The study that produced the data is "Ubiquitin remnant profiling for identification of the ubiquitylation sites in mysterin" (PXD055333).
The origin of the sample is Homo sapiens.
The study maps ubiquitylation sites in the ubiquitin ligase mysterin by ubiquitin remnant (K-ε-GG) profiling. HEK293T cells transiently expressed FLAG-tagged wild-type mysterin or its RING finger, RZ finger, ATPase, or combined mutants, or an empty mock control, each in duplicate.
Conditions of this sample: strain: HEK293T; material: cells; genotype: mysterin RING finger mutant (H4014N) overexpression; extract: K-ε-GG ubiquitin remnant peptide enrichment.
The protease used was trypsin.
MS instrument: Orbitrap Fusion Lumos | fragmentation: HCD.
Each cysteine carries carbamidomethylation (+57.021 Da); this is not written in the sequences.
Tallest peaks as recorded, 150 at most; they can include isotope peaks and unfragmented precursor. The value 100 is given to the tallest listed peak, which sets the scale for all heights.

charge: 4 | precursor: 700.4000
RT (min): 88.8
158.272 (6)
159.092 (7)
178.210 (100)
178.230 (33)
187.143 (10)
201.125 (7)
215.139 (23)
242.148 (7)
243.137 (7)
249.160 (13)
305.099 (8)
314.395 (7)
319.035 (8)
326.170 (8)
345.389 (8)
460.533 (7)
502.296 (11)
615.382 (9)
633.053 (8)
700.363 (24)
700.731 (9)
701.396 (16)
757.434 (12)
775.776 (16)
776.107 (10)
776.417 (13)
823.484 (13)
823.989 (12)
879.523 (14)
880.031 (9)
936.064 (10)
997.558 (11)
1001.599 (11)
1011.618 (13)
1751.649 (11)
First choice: ELTLQDVELLK(gg)VGHVGPLQIGQAVK
Estimated confidence: weak
Precursor neutral mass: 2797.571 Da
Ions assigned: 502.296 y5, 615.382 y6, 879.523 y16(2+), 936.064 y17(2+), 243.137 b2, 326.170 b3-H2O, 215.139 a2, 880.031 y16(2+) iso1